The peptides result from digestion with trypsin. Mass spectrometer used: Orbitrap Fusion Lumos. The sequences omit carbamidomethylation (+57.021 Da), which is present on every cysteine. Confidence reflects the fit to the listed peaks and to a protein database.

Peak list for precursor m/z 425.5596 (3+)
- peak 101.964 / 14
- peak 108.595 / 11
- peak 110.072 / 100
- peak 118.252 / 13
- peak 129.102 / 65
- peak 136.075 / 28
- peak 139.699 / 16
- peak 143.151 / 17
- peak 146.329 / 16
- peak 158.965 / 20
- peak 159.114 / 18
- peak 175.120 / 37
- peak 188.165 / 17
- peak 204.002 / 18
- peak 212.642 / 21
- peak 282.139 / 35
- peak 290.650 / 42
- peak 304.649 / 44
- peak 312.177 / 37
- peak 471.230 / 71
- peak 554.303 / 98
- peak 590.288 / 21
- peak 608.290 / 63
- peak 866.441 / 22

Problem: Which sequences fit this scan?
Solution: RAENHILEHR (confidence 0.90)

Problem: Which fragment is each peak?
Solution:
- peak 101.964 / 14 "?"
- peak 108.595 / 11 "?"
- peak 110.072 / 100 "imm. H"
- peak 118.252 / 13 "?"
- peak 129.102 / 65 "?"
- peak 136.075 / 28 "?"
- peak 139.699 / 16 "?"
- peak 143.151 / 17 "?"
- peak 146.329 / 16 "?"
- peak 158.965 / 20 "?"
- peak 159.114 / 18 "?"
- peak 175.120 / 37 "y1"
- peak 188.165 / 17 "?"
- peak 204.002 / 18 "?"
- peak 212.642 / 21 "?"
- peak 282.139 / 35 "?"
- peak 290.650 / 42 "?"
- peak 304.649 / 44 "b5^2"
- peak 312.177 / 37 "y2"
- peak 471.230 / 71 "b4"
- peak 554.303 / 98 "y4"
- peak 590.288 / 21 "?"
- peak 608.290 / 63 "b5"
- peak 866.441 / 22 "?"

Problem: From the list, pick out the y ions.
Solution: y1, y2 and y4.

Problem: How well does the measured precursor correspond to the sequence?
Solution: The theoretical value, m/z 425.5619, yields a relative error of -5.5 ppm.